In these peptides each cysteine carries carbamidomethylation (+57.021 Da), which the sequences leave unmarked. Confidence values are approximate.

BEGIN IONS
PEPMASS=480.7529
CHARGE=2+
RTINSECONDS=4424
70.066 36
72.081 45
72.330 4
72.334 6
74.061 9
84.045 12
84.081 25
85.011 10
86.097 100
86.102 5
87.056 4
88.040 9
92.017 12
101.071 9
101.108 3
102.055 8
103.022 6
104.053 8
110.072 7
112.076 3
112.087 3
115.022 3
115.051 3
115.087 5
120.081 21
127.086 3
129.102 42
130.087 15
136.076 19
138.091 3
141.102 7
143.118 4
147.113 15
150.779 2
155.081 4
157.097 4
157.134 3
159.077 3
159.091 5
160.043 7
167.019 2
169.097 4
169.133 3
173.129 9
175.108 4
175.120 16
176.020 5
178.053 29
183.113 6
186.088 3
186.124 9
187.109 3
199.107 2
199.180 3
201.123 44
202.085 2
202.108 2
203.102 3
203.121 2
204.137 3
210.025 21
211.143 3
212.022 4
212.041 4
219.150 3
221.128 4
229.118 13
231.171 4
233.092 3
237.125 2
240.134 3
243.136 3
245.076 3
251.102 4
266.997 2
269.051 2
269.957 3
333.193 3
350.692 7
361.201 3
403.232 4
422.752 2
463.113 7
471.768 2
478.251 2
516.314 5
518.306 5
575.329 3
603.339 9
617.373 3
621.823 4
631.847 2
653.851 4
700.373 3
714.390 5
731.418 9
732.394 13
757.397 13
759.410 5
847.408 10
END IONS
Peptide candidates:
* LDESLIDR 0.50
* IDESLIDR 0.50
Neutral mass: 959.491 Da
Assignments for the leading candidate: 84.045 (immonium E-H2O); 86.097 (immonium L/I); 88.040 (immonium D); 102.055 (immonium E); 112.087 (immonium R-NH3); 175.120 (y1); 201.123 (a2); 229.118 (b2); 403.232 (y3); 516.314 (y4); 603.339 (y5); 714.390 (y6-H2O); 732.394 (y6); 847.408 (y7)

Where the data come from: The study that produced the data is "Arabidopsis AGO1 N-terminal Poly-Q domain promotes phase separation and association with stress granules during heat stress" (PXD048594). organism=Arabidopsis thaliana. The protease here was trypsin. Instrument: Q Exactive Plus.